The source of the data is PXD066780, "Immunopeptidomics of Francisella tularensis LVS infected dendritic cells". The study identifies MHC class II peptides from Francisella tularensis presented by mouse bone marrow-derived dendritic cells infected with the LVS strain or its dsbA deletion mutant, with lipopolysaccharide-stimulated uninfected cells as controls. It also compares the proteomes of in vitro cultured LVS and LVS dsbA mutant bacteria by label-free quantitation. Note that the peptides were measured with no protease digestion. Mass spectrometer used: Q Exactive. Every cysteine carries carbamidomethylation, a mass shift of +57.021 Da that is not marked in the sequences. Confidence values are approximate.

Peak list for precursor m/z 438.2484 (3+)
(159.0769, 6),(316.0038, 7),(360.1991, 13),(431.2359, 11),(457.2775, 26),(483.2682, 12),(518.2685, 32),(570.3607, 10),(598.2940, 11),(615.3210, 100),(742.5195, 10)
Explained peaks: 360.1991 y3 +ARN, 431.2359 y4 +A, 518.2685 y5 +S, 615.3210 y6 +P, 159.0769 b2 +GT, 457.2775 b5 +AKV, 570.3607 b6 +L, 598.2940 y6-NH3, 483.2682 int PSAAR
Plausible peptides:
1. GTAKVLQPSAARN | 99%
Mods: none | Chemical formula: C55H97N19O18 | Calculated mass: 1311.7259 Da | Precursor error: -1.9 ppm | Intensity explained: 93% | Bonds covered: 7 of 12 | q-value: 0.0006 | Precursor neutral mass: 1311.723 Da